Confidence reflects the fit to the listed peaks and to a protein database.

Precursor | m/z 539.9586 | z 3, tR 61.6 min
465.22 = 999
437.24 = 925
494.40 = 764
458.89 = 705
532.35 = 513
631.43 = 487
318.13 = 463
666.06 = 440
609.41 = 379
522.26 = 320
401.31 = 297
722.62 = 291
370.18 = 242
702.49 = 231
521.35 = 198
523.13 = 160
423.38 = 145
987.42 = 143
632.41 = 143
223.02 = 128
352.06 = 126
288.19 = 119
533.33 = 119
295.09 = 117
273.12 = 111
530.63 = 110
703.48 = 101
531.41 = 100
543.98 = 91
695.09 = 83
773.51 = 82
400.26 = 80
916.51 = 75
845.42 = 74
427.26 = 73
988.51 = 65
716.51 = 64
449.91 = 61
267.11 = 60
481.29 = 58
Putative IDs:
- SQAISSAAEAAVMILR, firm, 99%
PTMs: none
Molecular formula: C68H120N20O23S
Calculated mass: 1616.8556 Da
Matched intensity: 56%
Bonds covered: 9 of 15
Precursor neutral mass: 1616.854 Da
Peak labels: 494.40 [b11 2+]; 458.89 [b10 2+]; 532.35 [y4]; 631.43 [y5]; 666.06 [b14 2+]; 609.41 [b13 2+]; 401.31 [y3]; 722.62 [b15 2+]; 702.49 [y6]; 423.38 [b9 2+]; 987.42 [b11]; 632.41 [y5 isotope]; 288.19 [y2]; 533.33 [y4 isotope]; 703.48 [y6 isotope]; 543.98 [b12 2+]; 773.51 [y7]; 400.26 [b4]; 916.51 [b10]; 845.42 [b9]; 988.51 [b11 isotope]; 716.51 [b8]; 449.91 [b10-H2O 2+]

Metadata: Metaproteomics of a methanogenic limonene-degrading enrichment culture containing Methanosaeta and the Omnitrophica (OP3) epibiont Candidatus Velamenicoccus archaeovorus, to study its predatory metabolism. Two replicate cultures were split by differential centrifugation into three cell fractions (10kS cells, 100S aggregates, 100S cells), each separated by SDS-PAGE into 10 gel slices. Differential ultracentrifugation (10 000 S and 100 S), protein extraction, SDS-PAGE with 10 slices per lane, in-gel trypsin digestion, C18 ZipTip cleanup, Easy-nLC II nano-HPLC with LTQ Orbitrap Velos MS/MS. Sample conditions: run type: fraction series; organism: Methanosaeta and Candidatus Velamenicoccus archaeovorus (enrichment culture); material: cells; medium: methanogenic medium with limonene as carbon source; fraction: gel slice 10. Digest: trypsin. Precursors were fragmented using CID; instrument: LTQ Orbitrap Velos. The fragment scans are low resolution (about ±0.5 m/z).